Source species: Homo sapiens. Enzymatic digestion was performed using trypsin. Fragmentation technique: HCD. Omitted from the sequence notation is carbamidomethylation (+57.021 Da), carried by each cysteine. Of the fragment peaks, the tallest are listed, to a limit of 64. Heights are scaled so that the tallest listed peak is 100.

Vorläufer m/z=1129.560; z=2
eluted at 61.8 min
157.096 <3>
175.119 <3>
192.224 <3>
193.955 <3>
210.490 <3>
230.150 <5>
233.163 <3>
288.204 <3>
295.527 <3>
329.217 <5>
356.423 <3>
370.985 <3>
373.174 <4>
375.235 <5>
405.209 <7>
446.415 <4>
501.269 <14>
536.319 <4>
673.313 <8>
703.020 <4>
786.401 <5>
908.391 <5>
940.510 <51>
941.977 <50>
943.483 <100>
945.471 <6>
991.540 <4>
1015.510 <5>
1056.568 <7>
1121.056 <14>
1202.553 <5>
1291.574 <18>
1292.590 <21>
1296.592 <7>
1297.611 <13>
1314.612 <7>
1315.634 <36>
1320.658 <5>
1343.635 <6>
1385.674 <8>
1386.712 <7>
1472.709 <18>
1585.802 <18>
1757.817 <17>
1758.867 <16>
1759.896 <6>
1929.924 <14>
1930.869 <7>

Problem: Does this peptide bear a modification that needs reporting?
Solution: None.

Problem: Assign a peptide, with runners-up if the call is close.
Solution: TKVGDGDLSAEEIPENEVSLR - very strong

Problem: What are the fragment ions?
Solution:
- 157.096: int VG
- 175.119: y1
- 230.150: b2
- 288.204: y2
- 329.217: b3
- 373.174: int GDLS
- 375.235: y3
- 501.269: b5
- 673.313: b7
- 786.401: b8
- 943.483: y8
- 1056.568: y9
- 1121.056: parent-NH3^2
- 1202.553: b12
- 1297.611: b13-H2O
- 1315.634: b13
- 1385.674: y12
- 1472.709: y13
- 1585.802: y14
- 1929.924: y18

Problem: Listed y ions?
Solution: y1, y2, y3, y8, y9, y12, y13, y14 and y18.

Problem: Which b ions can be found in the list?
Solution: b2, b3, b5, b7, b8, b12 and b13.

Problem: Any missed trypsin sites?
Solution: 1 missed: after K2.

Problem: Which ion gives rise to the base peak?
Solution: m/z 943.483 is assigned as y8, that is, the last 8 residues (PENEVSLR), charge 1+.